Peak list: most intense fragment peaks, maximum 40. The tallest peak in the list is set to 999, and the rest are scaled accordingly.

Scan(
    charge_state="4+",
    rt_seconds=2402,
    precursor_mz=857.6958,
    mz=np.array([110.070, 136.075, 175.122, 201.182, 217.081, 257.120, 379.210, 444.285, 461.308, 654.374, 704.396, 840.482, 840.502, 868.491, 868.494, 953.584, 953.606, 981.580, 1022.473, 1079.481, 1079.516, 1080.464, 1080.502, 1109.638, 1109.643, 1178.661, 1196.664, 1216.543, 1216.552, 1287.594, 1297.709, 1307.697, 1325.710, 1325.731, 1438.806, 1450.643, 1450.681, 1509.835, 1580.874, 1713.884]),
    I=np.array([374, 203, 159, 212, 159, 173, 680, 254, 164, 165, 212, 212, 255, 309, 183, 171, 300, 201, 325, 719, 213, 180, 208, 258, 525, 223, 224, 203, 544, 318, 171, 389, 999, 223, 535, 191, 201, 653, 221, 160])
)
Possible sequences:
- (+304.21)-RPYFLQSELAAGQLVYAHGGGGTQQDGFR (99%)
Bond coverage: 16 of 28 | From protein: Chondroitin sulfate proteoglycan 4 (Cspg4, Q8VHY0) | Observed mass: 3426.754 Da | Order not shown by the fragments: P2-F4, G12-V15, G20-D26, G27-F28
Peak identities:
  110.07 imm H
  136.08 imm Y
  175.12 y1
  217.08 int SE
  379.21 y3
  461.31 b1
  704.40 b3-17
  840.50 a4
  868.49 b4
  953.58 a5
  981.58 b5
  1022.47 y10
  1079.48 y11
  1109.64 b6
  1178.66 b7-18
  1196.66 b7
  1216.54 y12
  1287.59 y13
  1307.70 b8-18
  1325.71 b8
  1438.81 b9
  1450.64 y14
  1509.84 b10
  1580.87 b11

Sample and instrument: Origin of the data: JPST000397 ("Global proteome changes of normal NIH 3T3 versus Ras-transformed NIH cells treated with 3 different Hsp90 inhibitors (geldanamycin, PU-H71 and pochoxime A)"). The sample comes from Mus musculus. Experimental condition: material: cultured fibroblast cells; time: 24 h treatment; medium: DMEM with 10% fetal bovine serum; mixed in run: normal NIH-3T3 and Ras-transformed NIH-3T3 cells treated with vehicle (DMSO), geldanamycin, PU-H71 or pochoxime A. The proteins had been digested by trypsin. Instrument: TripleTOF 5600.